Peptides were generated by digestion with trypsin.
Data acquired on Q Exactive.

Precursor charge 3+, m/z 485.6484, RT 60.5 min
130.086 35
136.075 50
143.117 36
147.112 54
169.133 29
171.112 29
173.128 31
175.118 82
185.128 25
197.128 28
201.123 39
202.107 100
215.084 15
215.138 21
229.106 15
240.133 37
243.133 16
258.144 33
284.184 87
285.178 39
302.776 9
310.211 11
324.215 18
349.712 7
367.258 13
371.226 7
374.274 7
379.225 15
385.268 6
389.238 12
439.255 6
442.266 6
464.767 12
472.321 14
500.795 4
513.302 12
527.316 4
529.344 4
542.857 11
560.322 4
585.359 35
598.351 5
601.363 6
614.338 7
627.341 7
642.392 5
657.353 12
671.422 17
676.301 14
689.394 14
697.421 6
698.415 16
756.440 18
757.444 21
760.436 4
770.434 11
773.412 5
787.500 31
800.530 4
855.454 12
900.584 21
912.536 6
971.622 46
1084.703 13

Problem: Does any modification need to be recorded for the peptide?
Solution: The answer is no.

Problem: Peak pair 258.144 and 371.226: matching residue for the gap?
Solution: Here the gap is 113.082, a match for leucine or isoleucine (L/I) with its residue mass of 113.084.

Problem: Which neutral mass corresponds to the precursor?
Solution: 1453.923 Da, calculated as (m/z − 1.00728) × 3.

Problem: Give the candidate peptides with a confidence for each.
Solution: {"LGSLIALGKLDVKK": "very high"}

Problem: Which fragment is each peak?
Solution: 147.112: y1, 971.622: y9, 240.133: b3-H2O, 143.117: a2, 130.086: y1-NH3, 585.359: y5-NH3, 258.144: b3, 787.500: y7, 171.112: b2, 900.584: y8, 671.422: y13^2, 1084.703: y10, 542.857: y10^2, 371.226: b4, 374.274: y3

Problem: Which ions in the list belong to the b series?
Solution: b2, b3 and b4.